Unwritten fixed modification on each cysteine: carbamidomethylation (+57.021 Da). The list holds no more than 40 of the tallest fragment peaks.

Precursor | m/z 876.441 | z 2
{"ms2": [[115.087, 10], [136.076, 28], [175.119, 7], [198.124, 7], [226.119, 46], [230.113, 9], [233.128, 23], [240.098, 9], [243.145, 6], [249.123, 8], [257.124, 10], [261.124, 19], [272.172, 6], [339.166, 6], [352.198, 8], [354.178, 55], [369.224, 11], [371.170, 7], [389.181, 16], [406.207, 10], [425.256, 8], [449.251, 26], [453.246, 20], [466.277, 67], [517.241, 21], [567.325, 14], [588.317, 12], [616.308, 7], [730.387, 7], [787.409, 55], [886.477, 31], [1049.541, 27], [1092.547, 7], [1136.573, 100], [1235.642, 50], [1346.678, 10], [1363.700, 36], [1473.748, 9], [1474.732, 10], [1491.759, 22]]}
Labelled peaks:
* 175.119 = y1
* 272.172 = y2
* 369.224 = y3
* 466.277 = y4
* 567.325 = y5
* 730.387 = y6
* 787.409 = y7
* 886.477 = y8
* 1049.541 = y9
* 1136.573 = y10
* 1235.642 = y11
* 1363.700 = y12
* 1491.759 = y13
* 261.124 = b2
* 389.181 = b3
* 517.241 = b4
* 616.308 = b5
* 352.198 = y3-17
* 449.251 = y4-17
* 1346.678 = y12-17
* 1473.748 = y13-18
* 1474.732 = y13-17
* 371.170 = b3-18
* 233.128 = a2
* 588.317 = a5
* 198.124 = int. PQ-28
* 226.119 = int. PQ
* 257.124 = int. QQ
* 354.178 = int. PQQ
* 453.246 = int. PQQV
* 136.076 = imm(Y)
Call: YPQQVSYVGYTPPPR - 99%
Chemical formula: C82H118N20O23 | Share of listed intensity explained: 91% | Species: Spodoptera frugiperda | Order not shown by the fragments: Y1-P2

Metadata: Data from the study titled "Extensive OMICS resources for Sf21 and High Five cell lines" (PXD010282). The study's record names Spodoptera frugiperda and Trichoplusia ni. Digestion of the proteins employed trypsin. These are deconvoluted peaks, so an ion of higher charge, the precursor included, can appear at its 1+ m/z.